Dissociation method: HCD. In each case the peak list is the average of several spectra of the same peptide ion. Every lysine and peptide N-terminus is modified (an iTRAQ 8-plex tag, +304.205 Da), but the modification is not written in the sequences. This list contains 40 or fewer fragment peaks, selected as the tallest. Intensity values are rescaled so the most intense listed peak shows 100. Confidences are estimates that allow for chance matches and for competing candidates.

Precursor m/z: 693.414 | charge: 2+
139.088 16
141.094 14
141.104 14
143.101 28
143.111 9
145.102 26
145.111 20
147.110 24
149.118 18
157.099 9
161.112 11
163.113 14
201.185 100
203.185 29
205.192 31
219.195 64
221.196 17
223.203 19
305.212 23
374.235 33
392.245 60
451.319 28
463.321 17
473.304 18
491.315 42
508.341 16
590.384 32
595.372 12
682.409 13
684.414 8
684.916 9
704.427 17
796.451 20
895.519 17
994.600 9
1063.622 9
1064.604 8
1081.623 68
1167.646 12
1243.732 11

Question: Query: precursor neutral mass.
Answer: Take the m/z, subtract 1.00728, multiply what remains by 2, and you get 1384.813 Da.

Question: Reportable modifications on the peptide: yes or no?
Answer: Negative.

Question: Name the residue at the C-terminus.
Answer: Lysine, K.

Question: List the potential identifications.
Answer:
1) SVVNSSGK, probability 99%

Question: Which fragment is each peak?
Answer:
392.245	b1
491.315	b2
590.384	b3
451.319	y1
305.212	tag ion
796.451	y5
473.304	b2-H2O
704.427	b4
895.519	y6
463.321	a2
508.341	y2
682.409	y4
595.372	y3
684.916	precursor-H2O^2+ isotope
684.414	precursor-H2O^2+

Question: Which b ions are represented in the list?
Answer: b1, b2, b3 and b4.

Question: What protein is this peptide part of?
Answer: DNA-directed RNA polymerase subunit beta' (rpoC, P0A8T7), residues 965 to 972.